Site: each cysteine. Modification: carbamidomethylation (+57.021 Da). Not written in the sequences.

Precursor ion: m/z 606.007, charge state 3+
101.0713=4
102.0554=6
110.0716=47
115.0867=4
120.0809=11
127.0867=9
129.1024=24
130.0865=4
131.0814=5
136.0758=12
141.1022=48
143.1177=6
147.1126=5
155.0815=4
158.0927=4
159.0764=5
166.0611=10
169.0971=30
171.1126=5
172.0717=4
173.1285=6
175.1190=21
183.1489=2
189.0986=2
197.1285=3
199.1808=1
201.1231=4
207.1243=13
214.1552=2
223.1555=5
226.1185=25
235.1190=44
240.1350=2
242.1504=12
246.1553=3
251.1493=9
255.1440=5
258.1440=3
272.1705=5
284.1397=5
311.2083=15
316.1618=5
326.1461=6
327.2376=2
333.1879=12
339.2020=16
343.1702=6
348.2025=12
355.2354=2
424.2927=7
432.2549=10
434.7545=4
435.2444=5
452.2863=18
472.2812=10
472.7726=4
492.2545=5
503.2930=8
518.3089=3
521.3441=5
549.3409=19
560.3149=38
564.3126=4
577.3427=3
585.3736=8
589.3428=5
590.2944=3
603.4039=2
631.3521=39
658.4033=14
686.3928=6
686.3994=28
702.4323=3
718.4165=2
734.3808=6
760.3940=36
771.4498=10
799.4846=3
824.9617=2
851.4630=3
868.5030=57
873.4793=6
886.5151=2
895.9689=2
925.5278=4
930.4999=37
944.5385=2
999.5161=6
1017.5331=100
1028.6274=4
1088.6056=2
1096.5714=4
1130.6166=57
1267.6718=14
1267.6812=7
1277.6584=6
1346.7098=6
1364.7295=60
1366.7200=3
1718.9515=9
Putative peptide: PAGLLPHLSGLEAGAVSAR
Certainty: confident
Mods: none; Calculated monoisotopic mass: 1815.0003 Da; Matched intensity: 80%; Protein: Transcription factor AP-2 gamma (TFAP2C, Q92754); Organism: Homo sapiens; Observed mass: 1814.999 Da; Stretches of unproven order: none
Interpreted peaks:
102.06,imm E
110.07,imm H
131.08,int. SA-CO
141.10,a2
143.12,int. GL-CO
158.09,y1-NH3
159.08,int. SA
169.10,b2
171.11,int. GL
173.13,int. LS-CO
175.12,y1
201.12,int. LS
207.12,int. PH-CO
223.16,int. HL-CO
226.12,b3
235.12,int. PH
240.14,int. LSG-H2O
242.15,int. AGL
246.16,y2
251.15,int. HL
258.14,int. LSG
311.21,a4
316.16,y3-NH3
333.19,y3
339.20,b4
348.20,int. LPH
355.24,int. AGLL
424.29,a5
432.25,y4
434.75,b9-H2O 2+
452.29,b5
492.25,int. PHLSG
503.29,y5
521.34,a6
549.34,b6
560.31,y6
631.35,y7
658.40,a7
686.40,b7
760.39,y8
799.48,b8
851.46,y18-NH3 2+
868.50,b9-H2O
873.48,y9
886.52,b9
925.53,b10-H2O
930.50,y10
999.52,y11-H2O
1017.53,y11
1130.62,y12
1267.67,y13
1346.71,y14-H2O
1364.73,y14
1718.95,y18

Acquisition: This sample is of Homo sapiens origin. Conditions of this sample: strain: MCF7; material: whole cell lysate; extract: affinity pull-down on immobilised UNC0965 (biotinylated UNC0638). Proteolysis: trypsin. Instrument for these spectra: Q Exactive. The peak lists were processed by MaxQuant, which moves fragments of known charge to their 1+ m/z.